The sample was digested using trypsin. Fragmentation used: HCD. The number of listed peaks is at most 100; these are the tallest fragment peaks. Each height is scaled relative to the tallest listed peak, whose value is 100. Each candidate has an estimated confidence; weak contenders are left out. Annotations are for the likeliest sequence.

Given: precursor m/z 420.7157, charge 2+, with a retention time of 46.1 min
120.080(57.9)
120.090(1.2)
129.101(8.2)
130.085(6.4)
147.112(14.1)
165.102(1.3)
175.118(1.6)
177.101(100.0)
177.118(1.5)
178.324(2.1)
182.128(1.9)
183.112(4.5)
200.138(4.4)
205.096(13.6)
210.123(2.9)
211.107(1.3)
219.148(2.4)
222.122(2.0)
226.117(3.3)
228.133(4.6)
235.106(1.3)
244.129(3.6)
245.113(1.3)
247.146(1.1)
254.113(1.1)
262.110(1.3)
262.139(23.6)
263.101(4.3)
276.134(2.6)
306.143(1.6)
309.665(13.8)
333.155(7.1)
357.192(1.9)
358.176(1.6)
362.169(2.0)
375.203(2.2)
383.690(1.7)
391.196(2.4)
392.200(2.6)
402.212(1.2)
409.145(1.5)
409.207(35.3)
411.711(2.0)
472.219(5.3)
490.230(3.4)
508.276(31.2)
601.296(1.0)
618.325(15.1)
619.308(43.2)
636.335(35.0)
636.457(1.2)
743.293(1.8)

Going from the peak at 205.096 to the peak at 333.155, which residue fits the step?
The two peaks differ by 128.059; this matches glutamine (Q), residue mass 128.059.

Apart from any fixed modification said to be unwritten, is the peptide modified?
No modifications to list.

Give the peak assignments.
147.112,y1 +K
262.139,y2 +D
409.207,y3 +F
508.276,y4 +V
636.335,y5 +Q
392.200,y6++ +F
205.096,b2 +GF
333.155,b3 +Q
129.101,y1-H2O
130.085,y1-NH3
244.129,y2-H2O
245.113,y2-NH3
391.196,y3-H2O
618.325,y5-H2O
619.308,y5-NH3
309.665,y5-H2O++
383.690,y6-NH3++
177.101,a2
411.711,prec-H2O++
200.138,int. QV-CO
228.133,int. QV
235.106,int. FD-CO
263.101,int. FD
276.134,int. FQ
362.169,int. VFD
375.203,int. FQV
490.230,int. QVFD
120.080,immonium F

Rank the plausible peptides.
1) GFQVFDK (confidence 99%)

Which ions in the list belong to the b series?
b2 and b3.